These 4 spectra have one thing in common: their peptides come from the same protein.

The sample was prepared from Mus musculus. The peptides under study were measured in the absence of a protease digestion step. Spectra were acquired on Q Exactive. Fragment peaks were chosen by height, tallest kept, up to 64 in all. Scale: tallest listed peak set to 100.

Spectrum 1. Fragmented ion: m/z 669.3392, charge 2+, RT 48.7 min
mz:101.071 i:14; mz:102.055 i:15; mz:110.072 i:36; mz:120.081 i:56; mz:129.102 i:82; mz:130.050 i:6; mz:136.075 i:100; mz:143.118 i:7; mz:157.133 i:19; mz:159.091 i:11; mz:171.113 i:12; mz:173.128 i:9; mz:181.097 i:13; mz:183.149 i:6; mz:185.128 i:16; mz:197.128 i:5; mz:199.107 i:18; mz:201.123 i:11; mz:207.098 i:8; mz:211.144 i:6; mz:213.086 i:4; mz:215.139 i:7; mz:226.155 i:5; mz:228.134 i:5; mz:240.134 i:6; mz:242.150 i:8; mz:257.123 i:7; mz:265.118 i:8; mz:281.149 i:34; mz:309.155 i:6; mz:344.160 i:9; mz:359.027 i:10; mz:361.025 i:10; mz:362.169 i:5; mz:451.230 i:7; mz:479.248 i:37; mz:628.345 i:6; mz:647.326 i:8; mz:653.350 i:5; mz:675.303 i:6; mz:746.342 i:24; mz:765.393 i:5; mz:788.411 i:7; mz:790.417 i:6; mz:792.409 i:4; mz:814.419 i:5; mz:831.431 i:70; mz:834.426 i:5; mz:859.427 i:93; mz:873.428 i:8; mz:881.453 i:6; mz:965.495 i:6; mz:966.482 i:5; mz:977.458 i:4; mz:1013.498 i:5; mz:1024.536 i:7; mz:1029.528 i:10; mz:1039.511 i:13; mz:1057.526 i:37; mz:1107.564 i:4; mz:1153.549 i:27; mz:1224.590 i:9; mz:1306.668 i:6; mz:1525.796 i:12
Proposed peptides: {"IAGMC[Carbamidomethyl]RGIPTYV": "99%"}
Fragment ions:
mz:101.071 i:14 id:?; mz:102.055 i:15 id:?; mz:110.072 i:36 id:?; mz:120.081 i:56 id:?; mz:129.102 i:82 id:?; mz:130.050 i:6 id:?; mz:136.075 i:100 id:imm. Y; mz:143.118 i:7 id:internal-GI-CO; mz:157.133 i:19 id:a2; mz:159.091 i:11 id:?; mz:171.113 i:12 id:internal-GI; mz:173.128 i:9 id:?; mz:181.097 i:13 id:internal-PT-H2O; mz:183.149 i:6 id:internal-IP-CO; mz:185.128 i:16 id:b2; mz:197.128 i:5 id:?; mz:199.107 i:18 id:internal-PT; mz:201.123 i:11 id:?; mz:207.098 i:8 id:?; mz:211.144 i:6 id:internal-IP; mz:213.086 i:4 id:?; mz:215.139 i:7 id:?; mz:226.155 i:5 id:?; mz:228.134 i:5 id:?; mz:240.134 i:6 id:?; mz:242.150 i:8 id:b3; mz:257.123 i:7 id:?; mz:265.118 i:8 id:internal-TY; mz:281.149 i:34 id:y2; mz:309.155 i:6 id:?; mz:344.160 i:9 id:internal-PTY-H2O; mz:359.027 i:10 id:?; mz:361.025 i:10 id:?; mz:362.169 i:5 id:internal-PTY; mz:451.230 i:7 id:?; mz:479.248 i:37 id:y4; mz:628.345 i:6 id:?; mz:647.326 i:8 id:?; mz:653.350 i:5 id:?; mz:675.303 i:6 id:?; mz:746.342 i:24 id:b7; mz:765.393 i:5 id:?; mz:788.411 i:7 id:?; mz:790.417 i:6 id:?; mz:792.409 i:4 id:?; mz:814.419 i:5 id:?; mz:831.431 i:70 id:a8; mz:834.426 i:5 id:?; mz:859.427 i:93 id:b8; mz:873.428 i:8 id:?; mz:881.453 i:6 id:?; mz:965.495 i:6 id:y8; mz:966.482 i:5 id:?; mz:977.458 i:4 id:?; mz:1013.498 i:5 id:?; mz:1024.536 i:7 id:?; mz:1029.528 i:10 id:a10; mz:1039.511 i:13 id:b10-H2O; mz:1057.526 i:37 id:b10; mz:1107.564 i:4 id:?; mz:1153.549 i:27 id:y10; mz:1224.590 i:9 id:y11; mz:1306.668 i:6 id:?; mz:1525.796 i:12 id:?

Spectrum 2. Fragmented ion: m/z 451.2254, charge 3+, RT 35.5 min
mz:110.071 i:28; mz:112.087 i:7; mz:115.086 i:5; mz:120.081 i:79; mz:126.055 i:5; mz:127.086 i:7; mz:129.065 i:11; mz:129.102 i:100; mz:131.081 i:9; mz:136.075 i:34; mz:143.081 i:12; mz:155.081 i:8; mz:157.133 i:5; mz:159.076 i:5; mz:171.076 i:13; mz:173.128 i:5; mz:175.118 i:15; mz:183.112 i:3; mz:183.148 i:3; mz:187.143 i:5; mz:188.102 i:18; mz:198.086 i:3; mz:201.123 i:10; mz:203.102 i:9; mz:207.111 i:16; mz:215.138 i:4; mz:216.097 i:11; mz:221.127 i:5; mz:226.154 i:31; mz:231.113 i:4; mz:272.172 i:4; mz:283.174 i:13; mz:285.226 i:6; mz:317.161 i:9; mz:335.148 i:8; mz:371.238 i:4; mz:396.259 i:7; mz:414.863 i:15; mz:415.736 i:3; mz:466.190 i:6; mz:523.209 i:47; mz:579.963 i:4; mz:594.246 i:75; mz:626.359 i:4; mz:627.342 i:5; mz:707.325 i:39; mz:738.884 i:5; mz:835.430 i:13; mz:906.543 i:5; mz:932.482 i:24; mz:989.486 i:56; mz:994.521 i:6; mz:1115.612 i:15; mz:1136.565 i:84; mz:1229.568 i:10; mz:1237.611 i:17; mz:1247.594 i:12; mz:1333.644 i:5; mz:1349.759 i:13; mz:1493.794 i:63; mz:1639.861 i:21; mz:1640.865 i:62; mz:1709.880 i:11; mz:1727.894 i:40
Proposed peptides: {"NTFGPKIAGMC[Carbamidomethyl]R": "99%"}
Fragment ions:
mz:110.071 i:28 id:?; mz:112.087 i:7 id:imm. R-NH3; mz:115.086 i:5 id:?; mz:120.081 i:79 id:imm. F; mz:126.055 i:5 id:?; mz:127.086 i:7 id:internal-GP-CO; mz:129.065 i:11 id:internal-AG; mz:129.102 i:100 id:?; mz:131.081 i:9 id:?; mz:136.075 i:34 id:?; mz:143.081 i:12 id:?; mz:155.081 i:8 id:internal-GP; mz:157.133 i:5 id:?; mz:159.076 i:5 id:?; mz:171.076 i:13 id:?; mz:173.128 i:5 id:?; mz:175.118 i:15 id:y1; mz:183.112 i:3 id:?; mz:183.148 i:3 id:?; mz:187.143 i:5 id:?; mz:188.102 i:18 id:a2; mz:198.086 i:3 id:b2-H2O; mz:201.123 i:10 id:?; mz:203.102 i:9 id:?; mz:207.111 i:16 id:?; mz:215.138 i:4 id:?; mz:216.097 i:11 id:b2; mz:221.127 i:5 id:?; mz:226.154 i:31 id:internal-PK; mz:231.113 i:4 id:?; mz:272.172 i:4 id:?; mz:283.174 i:13 id:internal-GPK; mz:285.226 i:6 id:?; mz:317.161 i:9 id:?; mz:335.148 i:8 id:y2; mz:371.238 i:4 id:?; mz:396.259 i:7 id:internal-GPKI; mz:414.863 i:15 id:?; mz:415.736 i:3 id:?; mz:466.190 i:6 id:y3; mz:523.209 i:47 id:y4; mz:579.963 i:4 id:?; mz:594.246 i:75 id:y5; mz:626.359 i:4 id:?; mz:627.342 i:5 id:?; mz:707.325 i:39 id:y6; mz:738.884 i:5 id:?; mz:835.430 i:13 id:y7; mz:906.543 i:5 id:?; mz:932.482 i:24 id:y8; mz:989.486 i:56 id:?; mz:994.521 i:6 id:?; mz:1115.612 i:15 id:?; mz:1136.565 i:84 id:y10; mz:1229.568 i:10 id:?; mz:1237.611 i:17 id:y11; mz:1247.594 i:12 id:?; mz:1333.644 i:5 id:?; mz:1349.759 i:13 id:?; mz:1493.794 i:63 id:?; mz:1639.861 i:21 id:?; mz:1640.865 i:62 id:?; mz:1709.880 i:11 id:?; mz:1727.894 i:40 id:?

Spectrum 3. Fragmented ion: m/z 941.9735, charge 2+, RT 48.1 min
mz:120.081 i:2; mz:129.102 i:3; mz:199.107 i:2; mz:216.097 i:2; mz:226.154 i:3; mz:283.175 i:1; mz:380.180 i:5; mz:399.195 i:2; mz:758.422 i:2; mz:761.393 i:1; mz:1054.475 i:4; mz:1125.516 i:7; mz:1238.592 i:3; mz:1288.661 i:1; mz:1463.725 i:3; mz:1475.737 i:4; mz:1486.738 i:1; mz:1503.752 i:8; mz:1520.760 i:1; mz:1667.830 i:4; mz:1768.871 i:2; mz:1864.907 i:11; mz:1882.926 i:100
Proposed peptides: {"NTFGPKIAGMC[Carbamidomethyl]RGIPTY": "99%"}
Fragment ions:
mz:120.081 i:2 id:imm. F; mz:129.102 i:3 id:?; mz:199.107 i:2 id:?; mz:216.097 i:2 id:b2; mz:226.154 i:3 id:?; mz:283.175 i:1 id:internal-GPK; mz:380.180 i:5 id:y3; mz:399.195 i:2 id:?; mz:758.422 i:2 id:b7; mz:761.393 i:1 id:?; mz:1054.475 i:4 id:y9; mz:1125.516 i:7 id:y10; mz:1238.592 i:3 id:y11; mz:1288.661 i:1 id:?; mz:1463.725 i:3 id:y13; mz:1475.737 i:4 id:?; mz:1486.738 i:1 id:b14-NH3; mz:1503.752 i:8 id:b14; mz:1520.760 i:1 id:y14; mz:1667.830 i:4 id:y15; mz:1768.871 i:2 id:y16; mz:1864.907 i:11 id:?; mz:1882.926 i:100 id:parent

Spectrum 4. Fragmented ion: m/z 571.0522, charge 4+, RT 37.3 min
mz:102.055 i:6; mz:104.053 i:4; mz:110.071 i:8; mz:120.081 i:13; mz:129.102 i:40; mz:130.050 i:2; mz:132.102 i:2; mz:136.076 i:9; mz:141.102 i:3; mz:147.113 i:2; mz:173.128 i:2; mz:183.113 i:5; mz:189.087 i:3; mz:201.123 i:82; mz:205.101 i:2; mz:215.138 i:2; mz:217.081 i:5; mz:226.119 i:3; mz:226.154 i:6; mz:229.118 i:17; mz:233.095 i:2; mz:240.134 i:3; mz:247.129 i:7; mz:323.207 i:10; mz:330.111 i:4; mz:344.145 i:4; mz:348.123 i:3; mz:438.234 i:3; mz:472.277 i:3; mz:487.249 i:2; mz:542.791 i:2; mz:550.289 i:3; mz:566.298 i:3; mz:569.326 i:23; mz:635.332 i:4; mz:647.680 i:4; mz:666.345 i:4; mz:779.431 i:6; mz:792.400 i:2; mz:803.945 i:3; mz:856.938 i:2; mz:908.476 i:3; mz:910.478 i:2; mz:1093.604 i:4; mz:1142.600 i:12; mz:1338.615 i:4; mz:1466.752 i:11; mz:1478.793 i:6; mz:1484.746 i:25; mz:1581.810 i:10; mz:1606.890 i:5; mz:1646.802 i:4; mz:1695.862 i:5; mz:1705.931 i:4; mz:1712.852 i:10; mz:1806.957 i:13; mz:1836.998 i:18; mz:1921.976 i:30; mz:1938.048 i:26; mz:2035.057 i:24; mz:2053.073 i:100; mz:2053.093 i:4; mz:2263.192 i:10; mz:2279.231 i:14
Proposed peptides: {"DLDTMVKEQKGKGPGGAPPKDL": "99%"}
Fragment ions:
mz:102.055 i:6 id:imm. E; mz:104.053 i:4 id:imm. M; mz:110.071 i:8 id:?; mz:120.081 i:13 id:?; mz:129.102 i:40 id:?; mz:130.050 i:2 id:?; mz:132.102 i:2 id:y1; mz:136.076 i:9 id:?; mz:141.102 i:3 id:?; mz:147.113 i:2 id:?; mz:173.128 i:2 id:?; mz:183.113 i:5 id:?; mz:189.087 i:3 id:internal-DT-CO; mz:201.123 i:82 id:a2; mz:205.101 i:2 id:internal-TM-CO; mz:215.138 i:2 id:?; mz:217.081 i:5 id:internal-DT; mz:226.119 i:3 id:internal-GAP; mz:226.154 i:6 id:internal-PK; mz:229.118 i:17 id:b2; mz:233.095 i:2 id:internal-TM; mz:240.134 i:3 id:?; mz:247.129 i:7 id:y2; mz:323.207 i:10 id:internal-PPK; mz:330.111 i:4 id:internal-DTM-H2O; mz:344.145 i:4 id:b3; mz:348.123 i:3 id:internal-DTM; mz:438.234 i:3 id:internal-PPKD; mz:472.277 i:3 id:y4; mz:487.249 i:2 id:?; mz:542.791 i:2 id:?; mz:550.289 i:3 id:?; mz:566.298 i:3 id:?; mz:569.326 i:23 id:y5; mz:635.332 i:4 id:?; mz:647.680 i:4 id:?; mz:666.345 i:4 id:?; mz:779.431 i:6 id:?; mz:792.400 i:2 id:?; mz:803.945 i:3 id:y16++; mz:856.938 i:2 id:b17++; mz:908.476 i:3 id:y10; mz:910.478 i:2 id:y18-NH3++; mz:1093.604 i:4 id:y12; mz:1142.600 i:12 id:?; mz:1338.615 i:4 id:?; mz:1466.752 i:11 id:?; mz:1478.793 i:6 id:y15; mz:1484.746 i:25 id:?; mz:1581.810 i:10 id:?; mz:1606.890 i:5 id:y16; mz:1646.802 i:4 id:?; mz:1695.862 i:5 id:?; mz:1705.931 i:4 id:?; mz:1712.852 i:10 id:b17; mz:1806.957 i:13 id:?; mz:1836.998 i:18 id:y18; mz:1921.976 i:30 id:?; mz:1938.048 i:26 id:y19; mz:2035.057 i:24 id:b20; mz:2053.073 i:100 id:y20; mz:2053.093 i:4 id:?; mz:2263.192 i:10 id:?; mz:2279.231 i:14 id:?

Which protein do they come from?
Gastrokine-1 (Gkn1, Q9CR36).

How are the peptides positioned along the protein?
DLDTMVKEQKGKGPGGAPPKDL (96-117), NTFGPKIAGMCR (130-141), NTFGPKIAGMCRGIPTY (130-146), IAGMCRGIPTYV (136-147).

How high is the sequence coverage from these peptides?
Coverage 22% (40/184 residues).